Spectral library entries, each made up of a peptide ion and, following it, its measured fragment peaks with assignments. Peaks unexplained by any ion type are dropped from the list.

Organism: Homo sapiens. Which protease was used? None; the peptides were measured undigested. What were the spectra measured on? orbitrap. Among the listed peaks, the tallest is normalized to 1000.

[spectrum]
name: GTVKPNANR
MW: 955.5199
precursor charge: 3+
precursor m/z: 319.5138
70.066: 120 [Imm-P]
72.081: 68 [Imm-V]
74.061: 99 [Imm-T]
84.081: 112 [Imm-K-NH3]
131.082: 180 [a2]
141.066: 27 [b2-H2O]
159.076: 112 [b2]
175.119: 34 [y1]
228.171: 48 [int(VK)]
240.135: 17 [b3-H2O]
277.638: 20 [y5-NH3++]
283.141: 10 [int(PNA)]
289.162: 38 [y2]
300.507: 15 [y8+++]
360.198: 83 [y3]
382.708: 11 [b8-H2O++]
457.214: 14 [y4-NH3]
474.243: 46 [y4]
554.269: 39 [y5-NH3]
571.294: 1000 [y5]
682.363: 73 [y6-NH3]
699.389: 260 [y6]
798.456: 106 [y7]
Posterior probability: 99%